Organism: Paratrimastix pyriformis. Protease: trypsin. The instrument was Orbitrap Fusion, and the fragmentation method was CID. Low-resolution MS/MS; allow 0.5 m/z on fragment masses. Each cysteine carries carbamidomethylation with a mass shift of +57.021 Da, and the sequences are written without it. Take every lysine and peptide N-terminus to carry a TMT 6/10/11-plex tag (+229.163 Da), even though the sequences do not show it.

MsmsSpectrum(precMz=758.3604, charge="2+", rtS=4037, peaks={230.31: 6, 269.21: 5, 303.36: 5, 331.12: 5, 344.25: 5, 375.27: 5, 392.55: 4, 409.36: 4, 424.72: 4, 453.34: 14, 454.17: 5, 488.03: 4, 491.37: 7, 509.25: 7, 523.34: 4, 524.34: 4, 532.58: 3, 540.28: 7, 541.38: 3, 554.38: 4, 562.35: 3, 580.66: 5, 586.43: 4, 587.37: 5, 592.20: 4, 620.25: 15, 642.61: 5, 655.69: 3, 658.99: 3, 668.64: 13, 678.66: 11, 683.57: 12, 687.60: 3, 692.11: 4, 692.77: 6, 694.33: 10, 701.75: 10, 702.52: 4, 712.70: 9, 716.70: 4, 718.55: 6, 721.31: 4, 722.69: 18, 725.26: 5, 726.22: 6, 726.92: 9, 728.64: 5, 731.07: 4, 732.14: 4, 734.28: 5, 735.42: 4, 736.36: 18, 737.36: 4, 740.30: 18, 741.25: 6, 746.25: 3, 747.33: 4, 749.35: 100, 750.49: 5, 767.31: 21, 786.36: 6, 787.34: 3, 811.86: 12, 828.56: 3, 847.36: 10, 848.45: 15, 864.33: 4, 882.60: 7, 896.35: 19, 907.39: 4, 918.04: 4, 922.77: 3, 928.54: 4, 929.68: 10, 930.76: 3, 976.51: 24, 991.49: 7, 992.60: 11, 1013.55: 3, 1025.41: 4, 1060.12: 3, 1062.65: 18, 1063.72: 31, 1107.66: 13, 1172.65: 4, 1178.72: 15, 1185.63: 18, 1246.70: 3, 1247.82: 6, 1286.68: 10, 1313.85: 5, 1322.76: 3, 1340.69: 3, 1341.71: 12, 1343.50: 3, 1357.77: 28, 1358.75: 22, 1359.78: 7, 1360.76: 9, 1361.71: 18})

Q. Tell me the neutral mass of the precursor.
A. It comes to 1514.706 Da, via (m/z − 1.00728) × 2.

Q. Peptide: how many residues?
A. 10 residues.

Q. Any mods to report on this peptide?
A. Yes, it has oxidation on M5.

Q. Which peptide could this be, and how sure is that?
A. TCEEM[+15.9949]FNRIA
Estimated probability: 0.98
Close rivals: n/a

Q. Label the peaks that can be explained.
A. b_1 = 331.12; a_3 = 592.20; b_3 or y_5 = 620.25; a_4 = 721.31; y_6 = 767.31; y_7 or b_5 = 896.35; y_9 = 1185.63

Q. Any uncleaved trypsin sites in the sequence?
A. Yes, 1; the enzyme did not cut after R8.

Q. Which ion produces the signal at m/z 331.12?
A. m/z 331.12 is identified as b_1, representing the first residue (T), charge 1+.